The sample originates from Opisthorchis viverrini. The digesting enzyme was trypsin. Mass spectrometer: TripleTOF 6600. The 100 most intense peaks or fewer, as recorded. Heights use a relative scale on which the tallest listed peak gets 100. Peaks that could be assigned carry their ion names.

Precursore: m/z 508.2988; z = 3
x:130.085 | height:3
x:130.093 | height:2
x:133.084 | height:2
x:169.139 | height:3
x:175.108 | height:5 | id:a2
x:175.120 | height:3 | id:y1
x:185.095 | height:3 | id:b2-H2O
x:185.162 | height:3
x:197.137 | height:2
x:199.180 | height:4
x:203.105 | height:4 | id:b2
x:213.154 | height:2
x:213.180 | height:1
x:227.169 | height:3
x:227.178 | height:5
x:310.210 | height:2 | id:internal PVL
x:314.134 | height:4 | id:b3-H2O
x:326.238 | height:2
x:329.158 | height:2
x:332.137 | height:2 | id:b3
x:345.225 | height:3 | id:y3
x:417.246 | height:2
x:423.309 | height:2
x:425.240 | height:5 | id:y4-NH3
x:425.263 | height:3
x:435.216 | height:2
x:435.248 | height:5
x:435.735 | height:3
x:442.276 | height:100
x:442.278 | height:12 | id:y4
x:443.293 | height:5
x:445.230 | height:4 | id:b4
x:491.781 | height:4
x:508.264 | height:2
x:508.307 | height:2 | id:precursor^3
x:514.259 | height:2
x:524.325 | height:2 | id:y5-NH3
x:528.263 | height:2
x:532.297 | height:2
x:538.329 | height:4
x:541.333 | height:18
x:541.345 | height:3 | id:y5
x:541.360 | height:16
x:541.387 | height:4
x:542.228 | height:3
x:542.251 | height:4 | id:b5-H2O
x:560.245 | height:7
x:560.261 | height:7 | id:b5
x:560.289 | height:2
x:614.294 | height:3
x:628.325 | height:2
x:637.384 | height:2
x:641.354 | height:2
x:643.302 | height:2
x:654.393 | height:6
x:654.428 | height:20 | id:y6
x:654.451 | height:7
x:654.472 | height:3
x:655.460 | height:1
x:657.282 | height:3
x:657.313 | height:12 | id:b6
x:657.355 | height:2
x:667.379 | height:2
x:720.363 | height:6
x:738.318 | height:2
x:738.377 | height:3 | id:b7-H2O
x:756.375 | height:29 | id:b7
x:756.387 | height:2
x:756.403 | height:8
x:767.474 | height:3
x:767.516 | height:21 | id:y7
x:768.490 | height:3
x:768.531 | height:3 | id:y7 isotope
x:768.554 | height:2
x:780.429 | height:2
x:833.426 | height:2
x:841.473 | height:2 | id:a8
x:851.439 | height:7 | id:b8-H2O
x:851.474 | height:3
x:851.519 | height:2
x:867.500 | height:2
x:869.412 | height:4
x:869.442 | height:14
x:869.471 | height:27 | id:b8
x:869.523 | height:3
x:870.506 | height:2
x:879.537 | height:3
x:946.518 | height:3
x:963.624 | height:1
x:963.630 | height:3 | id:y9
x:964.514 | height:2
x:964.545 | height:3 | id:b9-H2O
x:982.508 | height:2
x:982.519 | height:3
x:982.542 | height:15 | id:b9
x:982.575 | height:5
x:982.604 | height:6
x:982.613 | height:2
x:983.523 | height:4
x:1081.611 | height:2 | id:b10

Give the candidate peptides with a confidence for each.
TTEIDPVLLVPGLR
Probability correct: 99%

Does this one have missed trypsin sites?
Missed sites: 0.

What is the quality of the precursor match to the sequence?
The calculated m/z comes out at 508.2995, for an error of -1.4 ppm.

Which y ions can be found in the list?
y1, y3, y4, y5, y6, y7 and y9.